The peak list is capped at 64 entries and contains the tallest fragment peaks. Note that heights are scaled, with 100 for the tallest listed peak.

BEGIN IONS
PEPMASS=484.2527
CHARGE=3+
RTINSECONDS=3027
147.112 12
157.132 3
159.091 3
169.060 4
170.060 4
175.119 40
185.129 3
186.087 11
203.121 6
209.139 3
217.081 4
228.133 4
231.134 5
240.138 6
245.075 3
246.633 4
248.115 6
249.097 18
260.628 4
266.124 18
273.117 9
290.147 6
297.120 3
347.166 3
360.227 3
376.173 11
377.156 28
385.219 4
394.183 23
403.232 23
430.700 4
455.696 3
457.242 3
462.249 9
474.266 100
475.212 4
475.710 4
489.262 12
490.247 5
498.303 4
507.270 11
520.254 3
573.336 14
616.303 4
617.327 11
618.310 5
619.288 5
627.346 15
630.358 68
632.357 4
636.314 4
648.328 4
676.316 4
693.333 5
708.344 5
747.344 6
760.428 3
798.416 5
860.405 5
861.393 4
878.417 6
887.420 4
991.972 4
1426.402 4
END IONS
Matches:
  QHQIEGQGVALDR - almost certain, 99%
Chemical formula: C60H99N21O21
Calculated monoisotopic mass: 1449.7324 Da
Explained intensity: 75%
Cleavages seen: 11 of 12
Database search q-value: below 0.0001
Protein's organism: Bdellovibrio bacteriovorus
Order taken from the database: Q1-H2
Ions assigned: 175.12 = y1; 290.15 = y2; 403.23 = y3; 474.27 = y4; 573.34 = y5; 630.36 = y6; 266.12 = b2; 394.18 = b3; 507.27 = b4; 636.31 = b5; 693.33 = b6; 347.17 = b6²⁺; 878.42 = b8; 273.12 = y2-NH3; 385.22 = y3-H2O; 457.24 = y4-NH3; 798.42 = y8-NH3; 248.12 = b2-H2O; 249.10 = b2-NH3; 376.17 = b3-H2O; 377.16 = b3-NH3; 489.26 = b4-H2O; 490.25 = b4-NH3; 618.31 = b5-H2O; 619.29 = b5-NH3; 676.32 = b6-NH3; 860.41 = b8-H2O; 861.39 = b8-NH3; 430.70 = b8-H2O²⁺; 157.13 = internal AL-CO; 185.13 = internal AL; 186.09 = internal GQ; 228.13 = internal GVA

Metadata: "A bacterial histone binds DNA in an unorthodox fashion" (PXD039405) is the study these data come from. Recorded for this sample: organism: Bdellovibrio bacteriovorus; material: cells; extract: whole cell extract; method: Q Exactive, HCD, 120 min gradient. The digestion used trypsin. Precursor fragmentation: HCD.